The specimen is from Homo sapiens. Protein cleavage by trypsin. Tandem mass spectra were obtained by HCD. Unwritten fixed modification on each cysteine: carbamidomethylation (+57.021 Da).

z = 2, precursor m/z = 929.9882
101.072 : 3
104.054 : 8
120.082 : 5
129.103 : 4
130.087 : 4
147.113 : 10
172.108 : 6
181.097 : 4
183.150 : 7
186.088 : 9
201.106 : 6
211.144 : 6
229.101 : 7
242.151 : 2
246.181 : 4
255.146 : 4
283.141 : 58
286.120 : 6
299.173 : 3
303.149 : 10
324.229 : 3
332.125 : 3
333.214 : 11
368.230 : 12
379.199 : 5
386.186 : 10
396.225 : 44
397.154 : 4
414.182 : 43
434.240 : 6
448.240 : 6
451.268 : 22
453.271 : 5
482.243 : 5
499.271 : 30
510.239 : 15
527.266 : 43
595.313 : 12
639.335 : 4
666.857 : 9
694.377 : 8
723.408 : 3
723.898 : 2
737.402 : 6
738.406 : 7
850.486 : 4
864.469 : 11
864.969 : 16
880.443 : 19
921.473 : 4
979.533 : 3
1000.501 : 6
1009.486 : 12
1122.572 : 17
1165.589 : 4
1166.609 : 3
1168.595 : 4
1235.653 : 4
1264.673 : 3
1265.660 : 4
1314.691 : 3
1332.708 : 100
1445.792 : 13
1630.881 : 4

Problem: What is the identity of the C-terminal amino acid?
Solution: Lysine, written K.

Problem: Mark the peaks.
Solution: 101.072 -> imm Q, 104.054 -> imm M, 120.082 -> imm F, 129.103 -> y1-H2O, 130.087 -> y1-NH3, 147.113 -> y1, 183.150 -> int LP-CO, 186.088 -> int GQ, 201.106 -> a2, 211.144 -> int LP, 229.101 -> b2, 242.151 -> int QL, 246.181 -> y2, 283.141 -> int PGQ, 286.120 -> b3, 299.173 -> int GQL, 324.229 -> int LPI, 333.214 -> y3, 386.186 -> a4, 396.225 -> int PGQL, 397.154 -> b4-NH3, 414.182 -> b4, 448.240 -> y4, 453.271 -> int PILE, 499.271 -> a5, 510.239 -> b5-NH3, 527.266 -> b5, 595.313 -> y5, 639.335 -> int PILEGE, 666.857 -> y12²⁺, 694.377 -> y6, 737.402 -> b7, 850.486 -> b8, 864.469 -> y16²⁺, 864.969 -> y16²⁺ 13C, 880.443 -> y8, 921.473 -> parent-NH3²⁺, 979.533 -> b9, 1009.486 -> y9, 1122.572 -> y10, 1165.589 -> b11, 1235.653 -> y11, 1264.673 -> b12, 1314.691 -> y12-H2O, 1332.708 -> y12, 1445.792 -> y13, 1630.881 -> y15

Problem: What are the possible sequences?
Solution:
  MPGQLPILEGEVFDSVK, 0.99

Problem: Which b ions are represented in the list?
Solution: b2, b3, b4, b5, b7, b8, b9, b11 and b12.

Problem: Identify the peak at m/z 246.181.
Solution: At m/z 246.181 the ion is y2, which denotes the last 2 residues (VK), charge 1+.

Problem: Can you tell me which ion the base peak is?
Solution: Peak m/z 1332.708 -> y12: the last 12 residues (PILEGEVFDSVK), charge 1+.